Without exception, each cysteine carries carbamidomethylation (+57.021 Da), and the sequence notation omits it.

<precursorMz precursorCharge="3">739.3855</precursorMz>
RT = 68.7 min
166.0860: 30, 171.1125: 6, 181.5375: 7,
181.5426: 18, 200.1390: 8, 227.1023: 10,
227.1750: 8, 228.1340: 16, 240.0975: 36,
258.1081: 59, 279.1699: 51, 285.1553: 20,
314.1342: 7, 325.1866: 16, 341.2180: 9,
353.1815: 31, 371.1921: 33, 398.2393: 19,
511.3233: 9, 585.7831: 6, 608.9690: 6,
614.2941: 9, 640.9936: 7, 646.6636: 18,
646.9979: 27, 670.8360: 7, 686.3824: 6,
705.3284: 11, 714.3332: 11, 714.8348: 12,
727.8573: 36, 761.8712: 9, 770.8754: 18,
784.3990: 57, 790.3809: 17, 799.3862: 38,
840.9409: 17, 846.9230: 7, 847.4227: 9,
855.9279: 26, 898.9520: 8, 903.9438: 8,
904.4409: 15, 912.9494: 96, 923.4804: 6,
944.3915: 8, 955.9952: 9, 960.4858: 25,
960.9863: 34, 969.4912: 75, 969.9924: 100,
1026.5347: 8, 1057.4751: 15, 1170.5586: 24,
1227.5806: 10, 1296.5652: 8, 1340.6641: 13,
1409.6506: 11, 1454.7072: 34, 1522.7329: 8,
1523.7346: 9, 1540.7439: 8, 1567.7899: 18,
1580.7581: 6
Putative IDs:
* EQLPESAYMHQLLGLNLLF [99%]
Elemental formula: C102H158N24O29S; Calculated mass: 2215.1347 Da; Share of listed intensity explained: 69%; Backbone bonds with an ion: 9 of 18; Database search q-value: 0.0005; Protein: 26S proteasome non-ATPase regulatory subunit 8 (PSMD8, P48556); Cleavage: one end was not made by the enzyme; Residues whose order the peaks leave open: E1-Q2, P4-L12
Fragment ions:
166.09	y(1)
171.11	int. LG
200.14	int. LN-CO
227.10	int. PE
227.18	int. LL
228.13	int. LN
240.10	b(2)-H2O
258.11	b(2)
279.17	y(2)
285.16	int. GLN
314.13	int. PES
341.22	int. LNL
353.18	b(3)-H2O
371.19	b(3)
398.24	int. LGLN
705.33	b(12)-H2O²⁺
714.33	b(12)²⁺
714.83	b(12)²⁺ 13C
761.87	b(13)-H2O²⁺
770.88	b(13)²⁺
790.38	b(14)-H2O²⁺
799.39	b(14)²⁺
846.92	b(15)-H2O²⁺
847.42	b(15)-NH3²⁺
855.93	b(15)²⁺
903.94	b(16)-H2O²⁺
904.44	b(16)-NH3²⁺
912.95	b(16)²⁺
923.48	y(16)²⁺
960.49	b(17)-H2O²⁺
960.99	b(17)-NH3²⁺
969.49	b(17)²⁺
969.99	b(17)²⁺ 13C
1296.57	b(11)-H2O
1409.65	b(12)-H2O
1522.73	b(13)-H2O
1523.73	b(13)-H2O 13C
1540.74	b(13)

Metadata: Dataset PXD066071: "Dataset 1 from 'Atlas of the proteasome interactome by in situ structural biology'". Sampled organism(s): Homo sapiens. Cells crosslinked with SDA and UV, streptavidin pull-down, TEV elution, digestion; peptides fractionated by size exclusion (Superdex 30) then SCX; Orbitrap Eclipse, BoxCar acquisition, optional FAIMS. Protease for the digest: trypsin. MS used: Orbitrap Eclipse.